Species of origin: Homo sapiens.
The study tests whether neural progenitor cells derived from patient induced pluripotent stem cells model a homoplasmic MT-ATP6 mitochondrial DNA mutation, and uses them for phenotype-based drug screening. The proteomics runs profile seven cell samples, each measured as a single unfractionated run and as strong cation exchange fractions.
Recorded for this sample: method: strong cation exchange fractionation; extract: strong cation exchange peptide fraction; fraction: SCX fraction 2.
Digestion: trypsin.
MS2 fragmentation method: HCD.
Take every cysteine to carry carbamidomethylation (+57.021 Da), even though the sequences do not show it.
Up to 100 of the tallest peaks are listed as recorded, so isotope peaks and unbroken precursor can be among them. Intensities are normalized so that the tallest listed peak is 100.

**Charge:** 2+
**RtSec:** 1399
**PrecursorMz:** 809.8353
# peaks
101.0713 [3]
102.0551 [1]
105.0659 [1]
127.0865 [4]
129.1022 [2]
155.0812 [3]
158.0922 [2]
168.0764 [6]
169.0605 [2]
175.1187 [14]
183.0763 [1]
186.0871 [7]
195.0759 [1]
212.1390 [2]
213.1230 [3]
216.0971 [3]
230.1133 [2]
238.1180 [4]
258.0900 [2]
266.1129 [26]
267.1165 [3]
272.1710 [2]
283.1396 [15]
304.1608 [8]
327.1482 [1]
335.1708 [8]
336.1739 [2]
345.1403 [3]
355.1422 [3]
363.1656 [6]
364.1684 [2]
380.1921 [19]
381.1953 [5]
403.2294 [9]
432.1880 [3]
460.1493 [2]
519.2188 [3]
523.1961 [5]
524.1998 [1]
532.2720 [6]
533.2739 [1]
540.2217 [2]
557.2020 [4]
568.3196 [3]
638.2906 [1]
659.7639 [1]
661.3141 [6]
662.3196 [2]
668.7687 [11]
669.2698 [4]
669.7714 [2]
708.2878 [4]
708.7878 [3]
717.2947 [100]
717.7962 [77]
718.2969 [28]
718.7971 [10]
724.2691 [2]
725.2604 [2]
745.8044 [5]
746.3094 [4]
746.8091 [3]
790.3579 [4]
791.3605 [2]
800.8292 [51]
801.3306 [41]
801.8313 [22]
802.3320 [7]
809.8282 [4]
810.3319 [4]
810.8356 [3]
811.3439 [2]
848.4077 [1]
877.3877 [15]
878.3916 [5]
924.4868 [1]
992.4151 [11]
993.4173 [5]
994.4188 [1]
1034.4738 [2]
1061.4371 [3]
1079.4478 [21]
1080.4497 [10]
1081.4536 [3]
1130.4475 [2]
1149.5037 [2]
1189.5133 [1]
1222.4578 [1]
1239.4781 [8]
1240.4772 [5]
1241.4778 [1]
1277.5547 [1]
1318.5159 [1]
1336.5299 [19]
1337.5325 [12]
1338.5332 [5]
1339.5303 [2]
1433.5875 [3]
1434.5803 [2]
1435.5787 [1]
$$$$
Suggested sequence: QGPPCSDSEEEVER - 99%
Mods: only the fixed ones
Theoretical neutral mass: 1617.6577 Da
Precursor mass error: -1.0 ppm
Explained intensity: 91%
Cleavages seen: 13 of 13
From protein: Ribosomal RNA-processing protein 8 (RRP8, O43159)
Organism: Homo sapiens
Observed mass: 1617.656 Da
Residues whose order the peaks leave open: none
Identified fragments:
175.1187	y1 +R
304.1608	y2 +E
403.2294	y3 +V
532.2720	y4 +E
661.3141	y5 +E
790.3579	y6 +E
877.3877	y7 +S
992.4151	y8 +D
1079.4478	y9 +S
1239.4781	y10 +C
1336.5299	y11 +P
668.7687	y11^2
1433.5875	y12 +P
717.2947	y12^2
745.8044	y13^2 +G
186.0871	b2 +QG
283.1396	b3 +P
380.1921	b4 +P
540.2217	b5 +C
1061.4371	y9-H2O
1222.4578	y10-NH3
1318.5159	y11-H2O
659.7639	y11-H2O^2
708.2878	y12-H2O^2
168.0764	b2-H2O
169.0605	b2-NH3
266.1129	b3-NH3
363.1656	b4-NH3
523.1961	b5-NH3
724.2691	b7-H2O
725.2604	b7-NH3
101.0713	a1
158.0922	a2
800.8292	precursor-H2O^2
127.0865	GP-CO internal
155.0812	GP internal
258.0900	PC internal
355.1422	PPC internal
460.1493	PCSD internal
557.2020	PPCSD internal
102.0551	imm(E)
267.1165	b3-NH3 iso1
364.1684	b4-NH3 iso1
381.1953	b4 iso1
524.1998	b5-NH3 iso1
533.2739	y4 iso1
662.3196	y5 iso1
669.2698	y11^2 iso1
669.7714	y11^2 iso2
708.7878	y12-H2O^2 iso1
717.7962	y12^2 iso1
718.2969	y12^2 iso2
718.7971	y12^2 iso3
746.3094	y13^2 iso1
746.8091	y13^2 iso2
791.3605	y6 iso1
801.3306	precursor-H2O^2 iso1
801.8313	precursor-H2O^2 iso2
802.3320	precursor-H2O^2 iso3
878.3916	y7 iso1
993.4173	y8 iso1
994.4188	y8 iso2
1080.4497	y9 iso1
1081.4536	y9 iso2
1240.4772	y10 iso1
1241.4778	y10 iso2
1337.5325	y11 iso1
1338.5332	y11 iso2
1339.5303	y11 iso3
1434.5803	y12 iso1
1435.5787	y12 iso2